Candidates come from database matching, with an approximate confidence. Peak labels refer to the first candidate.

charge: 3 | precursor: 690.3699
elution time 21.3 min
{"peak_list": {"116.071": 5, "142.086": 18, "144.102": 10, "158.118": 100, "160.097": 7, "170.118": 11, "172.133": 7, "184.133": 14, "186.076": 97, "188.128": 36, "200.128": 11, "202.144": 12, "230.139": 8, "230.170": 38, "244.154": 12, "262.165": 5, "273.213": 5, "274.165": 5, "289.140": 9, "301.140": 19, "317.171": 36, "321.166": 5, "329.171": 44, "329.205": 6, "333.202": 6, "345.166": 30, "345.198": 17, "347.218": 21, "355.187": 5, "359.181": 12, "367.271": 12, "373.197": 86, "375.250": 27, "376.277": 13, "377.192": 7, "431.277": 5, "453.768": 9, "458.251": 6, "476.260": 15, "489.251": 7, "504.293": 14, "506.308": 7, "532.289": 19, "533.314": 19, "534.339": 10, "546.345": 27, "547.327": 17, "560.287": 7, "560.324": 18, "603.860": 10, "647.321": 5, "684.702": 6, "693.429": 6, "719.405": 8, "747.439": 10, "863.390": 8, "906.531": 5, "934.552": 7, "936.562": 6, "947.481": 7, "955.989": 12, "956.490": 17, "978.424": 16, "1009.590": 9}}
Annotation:
230.170 cleaved tag
345.198 b1
367.271 y2++
376.277 y1
489.251 b3
546.345 y6++
560.287 b4
603.860 y7++
647.321 b5
684.702 p-NH3+++
863.390 b7
978.424 b8
Peptide: (+229.16)-DSGASTDDSAAEK(+229.16)K(+229.16)
Est. probability: 0.90
Other candidates: none in contention
Formula: C77[13C]12H148N19[15N]3O33 | Theoretical neutral mass: 2068.0893 Da | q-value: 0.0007 | Observed mass: 2068.088 Da

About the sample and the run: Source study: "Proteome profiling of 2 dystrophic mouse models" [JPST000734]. The sample is from Mus musculus. Sample details: strain: C57BL/6 background; material: tibialis anterior muscle; health: mixed: healthy and Duchenne muscular dystrophy models; time: 16 weeks of age; multiplexed genotypes: wild type, mdx, mdx52 (3 mice each); fraction: IEF fraction 25. Enzyme: trypsin. Instrument used: Q Exactive. Fragmentation used: HCD.